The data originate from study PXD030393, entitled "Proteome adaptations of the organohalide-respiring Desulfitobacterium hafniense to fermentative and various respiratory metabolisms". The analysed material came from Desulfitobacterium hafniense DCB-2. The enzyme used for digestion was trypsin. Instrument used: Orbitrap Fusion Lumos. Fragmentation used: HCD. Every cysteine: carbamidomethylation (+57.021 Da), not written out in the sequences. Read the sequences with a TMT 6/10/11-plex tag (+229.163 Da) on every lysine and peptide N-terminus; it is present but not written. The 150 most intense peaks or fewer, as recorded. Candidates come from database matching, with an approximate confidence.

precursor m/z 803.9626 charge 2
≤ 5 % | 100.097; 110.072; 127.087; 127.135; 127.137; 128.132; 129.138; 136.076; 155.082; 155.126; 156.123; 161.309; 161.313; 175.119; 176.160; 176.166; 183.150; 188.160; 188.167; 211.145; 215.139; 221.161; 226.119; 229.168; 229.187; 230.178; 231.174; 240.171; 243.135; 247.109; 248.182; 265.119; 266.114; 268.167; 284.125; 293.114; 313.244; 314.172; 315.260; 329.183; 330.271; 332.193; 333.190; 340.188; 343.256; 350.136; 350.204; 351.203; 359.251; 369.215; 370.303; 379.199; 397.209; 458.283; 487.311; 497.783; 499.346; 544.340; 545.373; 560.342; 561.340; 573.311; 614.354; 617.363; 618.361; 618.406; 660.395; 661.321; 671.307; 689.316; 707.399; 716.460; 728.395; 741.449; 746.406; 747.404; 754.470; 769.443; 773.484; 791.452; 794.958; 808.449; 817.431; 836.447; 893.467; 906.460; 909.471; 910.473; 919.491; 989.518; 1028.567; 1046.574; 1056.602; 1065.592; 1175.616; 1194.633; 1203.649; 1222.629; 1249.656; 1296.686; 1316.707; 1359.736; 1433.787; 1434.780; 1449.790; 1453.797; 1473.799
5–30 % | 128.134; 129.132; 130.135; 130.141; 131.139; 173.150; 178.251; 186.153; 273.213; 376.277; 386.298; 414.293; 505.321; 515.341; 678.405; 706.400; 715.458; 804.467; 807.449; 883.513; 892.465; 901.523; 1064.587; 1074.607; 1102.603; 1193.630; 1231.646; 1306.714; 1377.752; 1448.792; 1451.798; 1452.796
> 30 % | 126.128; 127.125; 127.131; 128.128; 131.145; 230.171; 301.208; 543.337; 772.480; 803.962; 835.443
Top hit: ALEYEGPIEK
Probability: 99%
Could also be: n/a
Mods: only the fixed ones
Formula: C68[13C]8H121N13[15N]2O22
Calculated monoisotopic mass: 1605.9020 Da
Intensity explained: 85%
Cleavages seen: 9 of 9
From protein: Chain A, iron Centre cytochrome c protein (Dhaf_3269, B8G2D7)
Protein positions: 163-172
Order not shown by the fragments: none
Fragment assignments: 126.128 reporter ion; 127.087 int GP-CO; 127.125 reporter ion; 127.131 reporter ion; 127.135 reporter ion; 127.137 reporter ion; 128.128 reporter ion; 128.132 reporter ion; 128.134 reporter ion; 129.132 reporter ion; 129.138 reporter ion; 130.135 reporter ion; 130.141 reporter ion; 131.139 reporter ion; 131.145 reporter ion; 136.076 Imm-Y; 155.082 int GP; 183.150 int PI-CO; 211.145 int PI; 215.139 int LE-CO; 230.171 whole tag; 231.174 whole tag iso1; 243.135 int LE; 265.119 int EY-CO; 266.114 int EGP-H2O; 268.167 int GPI; 273.213 a(1); 284.125 int EGP; 293.114 int EY; 301.208 b(1); 340.188 int PIE; 350.136 int YEG; 359.251 y(1)-NH3; 376.277 y(1); 386.298 a(2); 397.209 int EGPI; 414.293 b(2); 487.311 y(2)-H2O; 505.321 y(2); 515.341 a(3); 543.337 b(3); 544.340 b(3) iso1; 618.406 y(3); 678.405 a(4); 706.400 b(4); 707.399 b(4) iso1; 715.458 y(4); 716.460 y(4) iso1; 754.470 y(5)-H2O; 772.480 y(5); 773.484 y(5) iso1; 794.958 p-H2O++; 803.962 p++; 804.467 p++ iso1; 807.449 a(5); 808.449 a(5) iso1; 817.431 b(5)-H2O; 835.443 b(5); 836.447 b(5) iso1; 883.513 y(6)-H2O; 892.465 b(6); 893.467 b(6) iso1; 901.523 y(6); 989.518 b(7); 1046.574 y(7)-H2O; 1064.587 y(7); 1065.592 y(7) iso1; 1074.607 a(8); 1102.603 b(8); 1175.616 y(8)-H2O; 1193.630 y(8); 1194.633 y(8) iso1; 1203.649 a(9); 1231.646 b(9); 1306.714 y(9)